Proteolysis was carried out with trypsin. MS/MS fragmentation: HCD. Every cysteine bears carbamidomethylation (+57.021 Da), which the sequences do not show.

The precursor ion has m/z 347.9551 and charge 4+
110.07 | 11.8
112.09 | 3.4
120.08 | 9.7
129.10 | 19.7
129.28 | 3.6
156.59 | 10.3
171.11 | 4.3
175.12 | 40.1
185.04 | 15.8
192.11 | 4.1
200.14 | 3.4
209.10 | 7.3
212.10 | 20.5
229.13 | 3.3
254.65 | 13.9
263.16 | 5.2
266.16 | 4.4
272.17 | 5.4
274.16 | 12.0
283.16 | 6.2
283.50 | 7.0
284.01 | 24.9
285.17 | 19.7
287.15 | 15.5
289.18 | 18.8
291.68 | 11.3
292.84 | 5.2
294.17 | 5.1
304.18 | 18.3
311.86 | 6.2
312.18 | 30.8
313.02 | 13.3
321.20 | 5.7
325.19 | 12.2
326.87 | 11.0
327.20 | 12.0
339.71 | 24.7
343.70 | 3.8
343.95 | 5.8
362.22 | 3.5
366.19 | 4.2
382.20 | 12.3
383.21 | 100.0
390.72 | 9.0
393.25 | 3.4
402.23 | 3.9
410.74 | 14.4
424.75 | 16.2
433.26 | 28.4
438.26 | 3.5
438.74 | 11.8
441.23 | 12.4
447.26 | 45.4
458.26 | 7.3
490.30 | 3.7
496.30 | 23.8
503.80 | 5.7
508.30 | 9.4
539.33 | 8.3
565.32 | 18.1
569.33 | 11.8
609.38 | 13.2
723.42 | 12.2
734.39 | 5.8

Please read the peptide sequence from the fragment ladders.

With a charge of 4+, the precursor at m/z 347.9551 amounts to 1387.791 Da as a neutral molecule.

y-ion ladder, read starting at the C-terminus, from H2O plus a proton (19.018):
y1 175.12: +156.10 = R
y2 312.18: +137.06 = H
y3 383.21: +71.03 = A
y4 496.30: +113.09 = L/I
y5 609.38: +113.08 = L/I
y6 723.42: +114.04 = N
Gap from the last y ion to MH+: 665.38 = a gap (residues unknown)

The b ions, taken from the N-terminus, build up from a proton (1.007):
b2 304.18: +303.17 = a gap that fits F + R (order open)
b3 441.23: +137.05 = H
b4 569.33: +128.10 = K

The complement of y 723.42 lies 97.06 from b 569.33: P

What the steps support is [303.17]HKPNLLAHR; they leave the rest open. I and L are not distinguished.

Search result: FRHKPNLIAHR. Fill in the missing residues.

Gap 303.17 -> FR (303.170)
Its calculated mass is 1387.795 Da, and the precursor gives 1387.791.

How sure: confident
Explained peaks: 110.07 [imm. H] | 112.09 [imm. R-NH3] | 120.08 [imm. F] | 156.59 [y2²⁺] | 175.12 [y1] | 192.11 [y3²⁺] | 209.10 [internal-AH] | 212.10 [internal-PN] | 266.16 [internal-HK] | 274.16 [y7³⁺] | 285.17 [b4²⁺] | 287.15 [b2-NH3] | 294.17 [y2-H2O] | 304.18 [b2] | 312.18 [y2] | 325.19 [internal-PNL] | 343.70 [parent-NH3⁴⁺] | 343.95 [parent-NH3⁴⁺ M+1] | 362.22 [y6²⁺] | 366.19 [y3-NH3] | 382.20 [b6-NH3²⁺] | 383.21 [y3] | 390.72 [b6²⁺] | 402.23 [y7-NH3²⁺] | 410.74 [y7²⁺] | 438.26 [b7-H2O²⁺] | 438.74 [b7-NH3²⁺] | 441.23 [b3] | 447.26 [b7²⁺] | 496.30 [y4] | 503.80 [b8²⁺] | 569.33 [b4] | 609.38 [y5] | 723.42 [y6]